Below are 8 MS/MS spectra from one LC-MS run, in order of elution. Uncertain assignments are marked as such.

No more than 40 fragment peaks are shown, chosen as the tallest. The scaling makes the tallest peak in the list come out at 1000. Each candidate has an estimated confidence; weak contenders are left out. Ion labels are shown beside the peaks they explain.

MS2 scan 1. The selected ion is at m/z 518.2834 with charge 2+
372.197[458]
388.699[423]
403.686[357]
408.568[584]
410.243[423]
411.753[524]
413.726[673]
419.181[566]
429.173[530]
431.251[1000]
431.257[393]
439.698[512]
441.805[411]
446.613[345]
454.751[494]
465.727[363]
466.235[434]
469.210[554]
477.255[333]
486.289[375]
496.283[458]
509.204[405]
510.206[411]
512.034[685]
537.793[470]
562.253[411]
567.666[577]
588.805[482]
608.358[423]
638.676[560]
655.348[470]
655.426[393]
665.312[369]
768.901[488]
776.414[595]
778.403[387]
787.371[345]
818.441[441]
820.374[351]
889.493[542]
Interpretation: unassigned

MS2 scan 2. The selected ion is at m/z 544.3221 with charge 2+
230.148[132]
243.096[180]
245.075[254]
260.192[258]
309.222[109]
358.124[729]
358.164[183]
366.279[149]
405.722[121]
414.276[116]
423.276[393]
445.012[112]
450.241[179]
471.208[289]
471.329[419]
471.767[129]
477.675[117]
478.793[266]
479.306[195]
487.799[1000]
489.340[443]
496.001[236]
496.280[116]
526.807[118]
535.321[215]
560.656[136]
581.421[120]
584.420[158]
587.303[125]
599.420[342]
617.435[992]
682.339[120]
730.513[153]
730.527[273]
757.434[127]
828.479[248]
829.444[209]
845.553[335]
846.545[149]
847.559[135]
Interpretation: no confident match

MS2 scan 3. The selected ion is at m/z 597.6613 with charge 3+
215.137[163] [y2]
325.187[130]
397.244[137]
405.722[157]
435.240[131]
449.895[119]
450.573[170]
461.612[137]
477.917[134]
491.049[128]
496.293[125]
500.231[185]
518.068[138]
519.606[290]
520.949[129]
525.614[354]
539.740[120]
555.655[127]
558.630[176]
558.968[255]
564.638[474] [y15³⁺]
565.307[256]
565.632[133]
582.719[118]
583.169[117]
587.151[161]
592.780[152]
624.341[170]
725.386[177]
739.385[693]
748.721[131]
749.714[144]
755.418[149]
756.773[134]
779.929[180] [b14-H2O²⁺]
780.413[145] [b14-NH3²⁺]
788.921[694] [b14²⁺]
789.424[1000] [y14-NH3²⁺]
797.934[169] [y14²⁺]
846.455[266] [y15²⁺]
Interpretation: VPIDVDKTKVHNTEPV - 60%; anything else - 40%

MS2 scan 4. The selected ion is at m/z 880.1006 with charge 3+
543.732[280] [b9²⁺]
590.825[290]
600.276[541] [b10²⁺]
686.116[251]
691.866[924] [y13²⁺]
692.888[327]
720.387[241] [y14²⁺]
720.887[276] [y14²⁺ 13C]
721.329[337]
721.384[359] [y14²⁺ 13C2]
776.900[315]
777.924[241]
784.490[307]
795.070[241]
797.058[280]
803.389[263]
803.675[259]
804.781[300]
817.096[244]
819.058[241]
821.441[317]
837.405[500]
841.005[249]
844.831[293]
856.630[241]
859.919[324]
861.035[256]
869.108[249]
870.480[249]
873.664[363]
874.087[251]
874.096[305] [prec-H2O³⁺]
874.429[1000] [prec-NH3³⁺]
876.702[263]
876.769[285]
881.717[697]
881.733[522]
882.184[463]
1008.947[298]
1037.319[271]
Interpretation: QNGKDQNDWIGPPNNNGVTKEVTI - 50%; anything else - 50%

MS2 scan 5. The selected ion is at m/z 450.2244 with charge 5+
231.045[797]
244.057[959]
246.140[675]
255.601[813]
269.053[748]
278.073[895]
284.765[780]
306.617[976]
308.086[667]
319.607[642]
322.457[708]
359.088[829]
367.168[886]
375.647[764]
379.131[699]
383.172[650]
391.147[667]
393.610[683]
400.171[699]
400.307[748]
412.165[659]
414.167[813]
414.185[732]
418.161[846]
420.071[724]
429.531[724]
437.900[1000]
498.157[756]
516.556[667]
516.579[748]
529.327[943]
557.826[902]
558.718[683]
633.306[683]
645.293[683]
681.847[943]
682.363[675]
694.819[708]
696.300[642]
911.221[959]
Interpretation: none found

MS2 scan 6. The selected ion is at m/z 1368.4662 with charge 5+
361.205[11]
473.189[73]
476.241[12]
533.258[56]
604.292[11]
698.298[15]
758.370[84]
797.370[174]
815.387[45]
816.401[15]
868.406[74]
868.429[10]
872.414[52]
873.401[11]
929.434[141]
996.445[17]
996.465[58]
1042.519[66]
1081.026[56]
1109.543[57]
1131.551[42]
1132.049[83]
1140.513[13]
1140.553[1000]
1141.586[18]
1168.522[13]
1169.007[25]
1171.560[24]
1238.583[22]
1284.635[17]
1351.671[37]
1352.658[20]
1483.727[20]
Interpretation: not identified

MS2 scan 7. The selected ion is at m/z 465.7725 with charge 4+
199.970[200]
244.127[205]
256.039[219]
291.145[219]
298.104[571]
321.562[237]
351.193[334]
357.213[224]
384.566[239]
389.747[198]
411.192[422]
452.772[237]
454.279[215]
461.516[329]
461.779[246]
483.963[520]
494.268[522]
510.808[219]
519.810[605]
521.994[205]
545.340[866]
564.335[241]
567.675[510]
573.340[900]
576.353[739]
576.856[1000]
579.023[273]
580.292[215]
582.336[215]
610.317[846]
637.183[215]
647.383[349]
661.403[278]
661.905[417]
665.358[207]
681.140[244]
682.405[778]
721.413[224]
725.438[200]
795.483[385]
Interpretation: no peptide assigned

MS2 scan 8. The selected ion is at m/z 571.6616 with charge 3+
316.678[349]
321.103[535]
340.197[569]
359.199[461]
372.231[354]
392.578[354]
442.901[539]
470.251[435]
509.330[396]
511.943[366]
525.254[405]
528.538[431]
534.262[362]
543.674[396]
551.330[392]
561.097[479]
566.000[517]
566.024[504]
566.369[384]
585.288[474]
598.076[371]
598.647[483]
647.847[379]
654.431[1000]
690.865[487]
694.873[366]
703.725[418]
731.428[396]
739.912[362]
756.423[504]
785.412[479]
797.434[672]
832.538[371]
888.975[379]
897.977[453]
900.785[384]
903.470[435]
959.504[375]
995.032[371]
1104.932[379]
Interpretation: no peptide assigned

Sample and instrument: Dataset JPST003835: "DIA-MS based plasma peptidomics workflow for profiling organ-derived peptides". Sampled organism(s): Mus musculus. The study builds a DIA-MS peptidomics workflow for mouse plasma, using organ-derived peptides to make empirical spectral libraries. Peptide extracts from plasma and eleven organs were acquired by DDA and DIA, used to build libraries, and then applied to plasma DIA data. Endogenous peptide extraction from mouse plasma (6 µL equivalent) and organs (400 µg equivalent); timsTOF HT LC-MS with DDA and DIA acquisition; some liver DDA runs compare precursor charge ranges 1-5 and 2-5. Sample conditions: material: pancreas; extract: endogenous peptide extract. Prep note: protease digestion skipped. Spectra from timsTOF HT.